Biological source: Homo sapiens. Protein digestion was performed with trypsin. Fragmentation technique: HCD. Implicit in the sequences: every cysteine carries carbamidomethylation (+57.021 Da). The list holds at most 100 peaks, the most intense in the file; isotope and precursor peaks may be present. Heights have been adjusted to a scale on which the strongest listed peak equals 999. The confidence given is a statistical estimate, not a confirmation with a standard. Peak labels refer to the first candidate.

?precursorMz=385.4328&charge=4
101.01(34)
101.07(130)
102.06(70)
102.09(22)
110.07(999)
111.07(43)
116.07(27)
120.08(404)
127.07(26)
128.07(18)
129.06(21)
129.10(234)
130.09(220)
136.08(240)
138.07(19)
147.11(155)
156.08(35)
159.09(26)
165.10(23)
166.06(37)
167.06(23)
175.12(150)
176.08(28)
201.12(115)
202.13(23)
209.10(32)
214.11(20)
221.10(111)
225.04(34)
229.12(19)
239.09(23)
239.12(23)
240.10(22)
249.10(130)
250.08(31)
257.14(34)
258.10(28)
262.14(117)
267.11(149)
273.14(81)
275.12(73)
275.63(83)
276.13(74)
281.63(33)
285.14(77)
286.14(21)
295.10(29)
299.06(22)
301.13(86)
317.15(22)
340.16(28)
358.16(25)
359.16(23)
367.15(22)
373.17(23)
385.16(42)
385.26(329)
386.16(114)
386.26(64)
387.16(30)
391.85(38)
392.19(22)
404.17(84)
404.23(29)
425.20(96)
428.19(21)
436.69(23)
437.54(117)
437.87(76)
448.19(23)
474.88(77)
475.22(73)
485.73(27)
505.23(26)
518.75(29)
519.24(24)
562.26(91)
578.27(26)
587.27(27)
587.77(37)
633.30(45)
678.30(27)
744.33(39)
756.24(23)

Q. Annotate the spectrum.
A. {"147.11": "y1", "262.14": "y2", "425.20": "y3", "562.26": "y4", "281.63": "y4++", "633.30": "y5", "317.15": "y5++", "518.75": "y8++", "587.27": "y9++", "391.85": "y9+++", "437.54": "y10+++", "229.12": "b2", "129.10": "y1-H2O", "130.09": "y1-NH3", "744.33": "y6-NH3", "578.27": "y9-H2O++", "201.12": "a2", "209.10": "int(AH)", "249.10": "int(EH-H2O)", "257.14": "int(HF-CO)", "267.11": "int(EH)", "273.14": "int(HY-CO)", "275.12": "int(HH)", "276.13": "int(FQ)", "285.14": "int(HF)", "301.13": "int(HY)", "101.07": "immonium Q", "102.06": "immonium E", "110.07": "immonium H", "120.08": "immonium F", "136.08": "immonium Y", "111.07": "immonium H isotope", "202.13": "a2 isotope", "286.14": "int(HF) isotope", "392.19": "y9+++ isotope", "437.87": "y10+++ isotope", "587.77": "y9++ isotope"}

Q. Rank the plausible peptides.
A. VEHHFQQAHYDK
Chance of being right: 99%

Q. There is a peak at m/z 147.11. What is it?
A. That peak, m/z 147.11, is y1: the last residue (K), charge 1+.

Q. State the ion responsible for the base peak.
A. m/z 110.07 is labelled immonium H, which refers to the immonium ion of histidine.

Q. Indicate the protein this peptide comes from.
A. Acetyl-CoA carboxylase 2 (ACACB, O00763), residues 1140 to 1151.